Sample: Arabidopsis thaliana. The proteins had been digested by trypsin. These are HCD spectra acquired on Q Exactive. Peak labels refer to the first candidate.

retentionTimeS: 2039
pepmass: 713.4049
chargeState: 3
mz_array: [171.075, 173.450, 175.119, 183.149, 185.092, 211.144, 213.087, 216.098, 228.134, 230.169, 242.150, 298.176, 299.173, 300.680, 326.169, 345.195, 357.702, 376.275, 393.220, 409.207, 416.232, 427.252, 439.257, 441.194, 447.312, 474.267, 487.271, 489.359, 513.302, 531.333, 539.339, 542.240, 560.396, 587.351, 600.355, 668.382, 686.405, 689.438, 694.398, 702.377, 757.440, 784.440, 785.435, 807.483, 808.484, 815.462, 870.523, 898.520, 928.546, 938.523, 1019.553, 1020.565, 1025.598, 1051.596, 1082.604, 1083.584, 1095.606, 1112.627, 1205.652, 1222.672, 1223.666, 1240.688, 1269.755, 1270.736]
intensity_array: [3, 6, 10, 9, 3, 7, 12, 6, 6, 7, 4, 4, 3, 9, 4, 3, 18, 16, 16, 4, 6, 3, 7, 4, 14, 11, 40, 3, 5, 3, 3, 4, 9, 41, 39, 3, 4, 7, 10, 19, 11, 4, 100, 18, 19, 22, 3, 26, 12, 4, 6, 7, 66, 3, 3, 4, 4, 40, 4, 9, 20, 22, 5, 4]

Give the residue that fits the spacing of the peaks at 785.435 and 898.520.
The gap amounts to 113.085; the matching residue is leucine or isoleucine (L/I) at residue mass 113.084.

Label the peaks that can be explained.
| m/z | ion |
|---|---|
| 175.12 | y1 |
| 183.15 | internal-PL-CO |
| 185.09 | internal-SP |
| 211.14 | internal-PL |
| 216.10 | internal-QS |
| 228.13 | internal-LN |
| 230.17 | cleaved tag |
| 242.15 | internal-IQ |
| 298.18 | internal-SPL |
| 299.17 | internal-ALN |
| 345.20 | b1 |
| 416.23 | b2 |
| 439.26 | internal-PLLD |
| 474.27 | y4 |
| 487.27 | b3 |
| 513.30 | y9²⁺ |
| 587.35 | y5 |
| 600.36 | b4 |
| 668.38 | y12-H2O²⁺ |
| 702.38 | y6 |
| 757.44 | a6 |
| 785.44 | b6 |
| 815.46 | y7 |
| 870.52 | a7 |
| 898.52 | b7 |
| 928.55 | y8 |
| 1025.60 | y9 |
| 1095.61 | b9-H2O |
| 1112.63 | y10 |
| 1222.67 | y11-H2O |
| 1223.67 | y11-NH3 |
| 1240.69 | y11 |

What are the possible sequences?
[+229.1629]-DAALNAIQSPLLDIGIER 0.99

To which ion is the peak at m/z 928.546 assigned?
Identity of m/z 928.546: y8 - the last 8 residues (LLDIGIER), charge 1+.

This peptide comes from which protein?
Cell division protein FtsZ homolog 2-1, chloroplastic (FTSZ2-1, O82533), residues 348 to 365 (not unique: other genes encoding it, 5).

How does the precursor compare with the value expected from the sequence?
With a calculated m/z of 713.4055, the error comes to -0.8 ppm.

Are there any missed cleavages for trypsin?
No missed sites.